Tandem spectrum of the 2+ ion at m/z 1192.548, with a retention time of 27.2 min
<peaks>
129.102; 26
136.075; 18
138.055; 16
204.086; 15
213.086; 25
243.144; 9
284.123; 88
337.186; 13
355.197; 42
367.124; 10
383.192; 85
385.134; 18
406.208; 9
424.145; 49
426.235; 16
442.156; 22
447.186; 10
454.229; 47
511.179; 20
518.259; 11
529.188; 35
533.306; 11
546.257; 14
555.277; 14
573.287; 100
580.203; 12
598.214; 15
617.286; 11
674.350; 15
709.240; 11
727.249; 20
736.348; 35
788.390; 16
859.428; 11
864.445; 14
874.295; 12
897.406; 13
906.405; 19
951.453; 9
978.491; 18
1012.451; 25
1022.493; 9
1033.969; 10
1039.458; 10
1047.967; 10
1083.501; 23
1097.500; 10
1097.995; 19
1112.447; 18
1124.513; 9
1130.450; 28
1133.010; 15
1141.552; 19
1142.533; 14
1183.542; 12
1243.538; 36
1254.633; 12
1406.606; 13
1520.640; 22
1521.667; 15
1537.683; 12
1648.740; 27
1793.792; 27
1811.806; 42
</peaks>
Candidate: (pyro)-QADSGSSEEKQLYNKYPDAVAT
Certainty: almost certain
PTMs: cyclisation to pyroglutamate on the N-terminus | Bond coverage: 14 of 21 | From protein: Osteopontin (SPP1, P10451) | Residues: 21-42 | Order not shown by the fragments: Q1-S4, S7-E9, K10-Q11, P17-D18
Peak labels: 136.075: immonium Y | 213.086: int PD | 243.144: int NK | 284.123: int PDA | 367.124: b4-H2O | 383.192: int PDAV | 385.134: b4 | 406.208: int YNK | 424.145: b5-H2O | 442.156: b5 | 447.186: int YPDA | 454.229: int PDAVA | 511.179: b6-H2O | 529.188: b6 | 533.306: int KQLY | 555.277: y6-H2O | 573.287: y6 | 598.214: b7-H2O | 727.249: b8-H2O | 736.348: y7 | 864.445: y8 | 874.295: b9 | 897.406: b16-H2O^2 | 906.405: b16^2 | 978.491: y9 | 1012.451: b18^2 | 1039.458: b19-NH3^2 | 1047.967: b19^2 | 1097.500: b20^2 | 1097.995: b20^2 M+1 | 1112.447: b11-H2O | 1124.513: y10-NH3 | 1130.450: b11 | 1133.010: b21^2 | 1141.552: y10 | 1183.542: p-H2O^2 | 1243.538: b12 | 1254.633: y11 | 1406.606: b13 | 1520.640: b14 | 1648.740: b15 | 1793.792: b16-H2O | 1811.806: b16

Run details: The sample comes from Homo sapiens. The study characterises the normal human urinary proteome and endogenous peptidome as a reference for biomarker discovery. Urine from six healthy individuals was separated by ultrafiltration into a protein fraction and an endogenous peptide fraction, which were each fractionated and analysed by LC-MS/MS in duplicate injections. Experimental condition: material: urine; clinical group: healthy; extract: protein fraction (ultrafiltration retentate, digested); fraction: fraction 3-5; method: LC-MS/MS, Q Exactive. Fragmentation mode: HCD.